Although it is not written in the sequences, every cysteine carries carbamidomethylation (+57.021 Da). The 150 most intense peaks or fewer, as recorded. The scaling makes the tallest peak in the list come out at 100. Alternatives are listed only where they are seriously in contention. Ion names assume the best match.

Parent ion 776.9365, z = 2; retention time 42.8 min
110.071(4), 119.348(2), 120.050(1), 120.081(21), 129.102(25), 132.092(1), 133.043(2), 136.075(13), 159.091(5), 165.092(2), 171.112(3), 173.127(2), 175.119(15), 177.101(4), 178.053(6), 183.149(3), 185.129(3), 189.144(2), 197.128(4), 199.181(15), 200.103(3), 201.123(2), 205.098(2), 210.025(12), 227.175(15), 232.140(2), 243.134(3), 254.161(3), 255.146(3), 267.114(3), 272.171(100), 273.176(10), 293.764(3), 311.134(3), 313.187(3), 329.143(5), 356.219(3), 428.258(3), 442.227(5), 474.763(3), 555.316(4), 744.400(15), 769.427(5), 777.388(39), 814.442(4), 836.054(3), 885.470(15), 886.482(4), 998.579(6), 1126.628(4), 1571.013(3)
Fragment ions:
175.119	y1+
272.171	y2+
814.442	y8+
885.470	y9+
998.579	y10+
1126.628	y11+
227.175	b2+
356.219	b3+
555.316	b5+
254.161	y2-H2O+
255.146	y2-NH3+
199.181	a2+
171.112	int(GI)
185.129	int(IA)
200.103	int(AQ)
243.134	int(LE)
311.134	int(EAQ-H2O)
313.187	int(AQI)
329.143	int(EAQ)
442.227	int(LEAQ)
273.176	y2+ 13C
First choice: LLEAQIASGGIIDPR
Conf.: 99%
PTMs: none
Theoretical neutral mass: 1551.8621 Da
Measured neutral mass: 1551.858 Da

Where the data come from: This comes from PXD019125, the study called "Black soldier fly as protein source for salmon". The sample was prepared from Salmo salar. Conditions of this sample: material: skin mucus; time: 7 weeks of feeding. The sample was digested using trypsin. Instrument: Q Exactive; fragmentation: HCD.